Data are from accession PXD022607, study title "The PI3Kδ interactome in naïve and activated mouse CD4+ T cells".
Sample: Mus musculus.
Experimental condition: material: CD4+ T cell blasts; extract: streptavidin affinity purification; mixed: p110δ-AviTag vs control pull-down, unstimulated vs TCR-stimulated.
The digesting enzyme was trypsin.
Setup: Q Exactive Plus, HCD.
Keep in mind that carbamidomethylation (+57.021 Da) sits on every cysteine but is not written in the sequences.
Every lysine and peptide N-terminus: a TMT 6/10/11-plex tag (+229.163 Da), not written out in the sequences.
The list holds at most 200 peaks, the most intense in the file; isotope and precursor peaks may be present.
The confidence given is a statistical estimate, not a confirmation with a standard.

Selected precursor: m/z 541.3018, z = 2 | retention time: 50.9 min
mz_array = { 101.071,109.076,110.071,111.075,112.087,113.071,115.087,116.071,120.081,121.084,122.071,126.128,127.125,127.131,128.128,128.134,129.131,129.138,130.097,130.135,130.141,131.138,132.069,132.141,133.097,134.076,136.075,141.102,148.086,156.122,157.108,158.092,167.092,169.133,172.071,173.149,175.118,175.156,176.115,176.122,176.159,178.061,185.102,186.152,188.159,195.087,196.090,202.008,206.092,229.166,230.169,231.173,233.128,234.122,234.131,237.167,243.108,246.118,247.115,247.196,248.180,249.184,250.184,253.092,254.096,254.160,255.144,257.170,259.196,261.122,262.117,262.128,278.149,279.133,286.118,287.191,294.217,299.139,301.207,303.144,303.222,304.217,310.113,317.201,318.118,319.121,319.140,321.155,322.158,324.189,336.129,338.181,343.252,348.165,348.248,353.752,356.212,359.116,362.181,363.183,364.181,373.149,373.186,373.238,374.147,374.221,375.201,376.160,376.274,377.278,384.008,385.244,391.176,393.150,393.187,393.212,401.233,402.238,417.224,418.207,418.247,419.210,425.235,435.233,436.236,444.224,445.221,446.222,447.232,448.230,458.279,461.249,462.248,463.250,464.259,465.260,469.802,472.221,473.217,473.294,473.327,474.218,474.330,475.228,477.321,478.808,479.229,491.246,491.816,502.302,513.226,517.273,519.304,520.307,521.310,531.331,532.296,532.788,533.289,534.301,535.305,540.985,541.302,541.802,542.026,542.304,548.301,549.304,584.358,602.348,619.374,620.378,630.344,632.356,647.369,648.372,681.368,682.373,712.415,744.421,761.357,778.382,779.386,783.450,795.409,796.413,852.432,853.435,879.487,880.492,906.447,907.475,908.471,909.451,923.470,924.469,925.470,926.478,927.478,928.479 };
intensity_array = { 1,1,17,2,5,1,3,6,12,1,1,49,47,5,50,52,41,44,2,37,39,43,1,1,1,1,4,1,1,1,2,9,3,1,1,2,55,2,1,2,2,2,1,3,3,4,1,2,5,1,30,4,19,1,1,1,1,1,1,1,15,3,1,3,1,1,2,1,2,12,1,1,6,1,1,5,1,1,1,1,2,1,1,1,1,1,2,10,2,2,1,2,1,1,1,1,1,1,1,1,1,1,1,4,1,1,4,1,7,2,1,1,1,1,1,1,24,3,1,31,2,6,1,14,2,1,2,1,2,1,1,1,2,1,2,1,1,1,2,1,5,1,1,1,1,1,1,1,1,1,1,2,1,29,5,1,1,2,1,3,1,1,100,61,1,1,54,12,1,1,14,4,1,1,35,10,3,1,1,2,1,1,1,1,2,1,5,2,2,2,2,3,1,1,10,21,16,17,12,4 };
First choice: GNFVPYR
Est. probability: 99%
Modified residues: only the fixed ones; Theoretical neutral mass: 1080.5919 Da; Mass error: -2.7 ppm; Backbone bonds with an ion: 6 of 6; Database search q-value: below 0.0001; Taxon: Mus musculus; Neutral mass: 1080.589 Da; Residues the ladder does not order: none
Assigned peaks:
- y1 +R, 175.118
- y2 +Y, 338.181
- y3 +P, 435.233
- y4 +V, 534.301
- y5 +F, 681.368
- y6 +N, 795.409
- b1 +G, 287.191
- b2 +N, 401.233
- b3 +F, 548.301
- b4 +V, 647.369
- b5 +P, 744.421
- y1-H2O, 157.108
- y1-NH3, 158.092
- y2-NH3, 321.155
- y3-H2O, 417.224
- y3-NH3, 418.207
- y4-NH3, 517.273
- y6-NH3, 778.382
- b4-NH3, 630.344
- a1, 259.196
- a2, 373.238
- a3, 520.307
- a4, 619.374
- p-H2O^2, 532.296
- p-NH3^2, 532.788
- p^2, 541.302
- internal PY-CO, 233.128
- internal NF-CO, 234.122
- internal PY, 261.122
- internal NF, 262.117
- Imm-R-NH3, 112.087
- Imm-F, 120.081
- Imm-Y, 136.075
- cleaved tag, 230.169
- tag reporter, 126.128
- tag reporter, 127.125
- tag reporter, 127.131
- tag reporter, 128.128
- tag reporter, 128.134
- tag reporter, 129.131
- tag reporter, 129.138
- tag reporter, 130.135
- tag reporter, 130.141
- tag reporter, 131.138
- Imm-F isotope, 121.084
- tag reporter isotope, 132.141
- y1 isotope, 176.122
- cleaved tag isotope, 231.173
- internal PY-CO isotope, 234.131
- internal PY isotope, 262.128
- y2-NH3 isotope, 322.158
- b2 isotope, 402.238
- y3-NH3 isotope, 419.210
- y3 isotope, 436.236
- a3 isotope, 521.310
- p-NH3^2 isotope, 533.289
- y4 isotope, 535.305
- p^2 isotope, 541.802
- p^2 2nd isotope, 542.304
- b3 isotope, 549.304
- a4 isotope, 620.378
- b4 isotope, 648.372
- y5 isotope, 682.373
- y6-NH3 isotope, 779.386
- y6 isotope, 796.413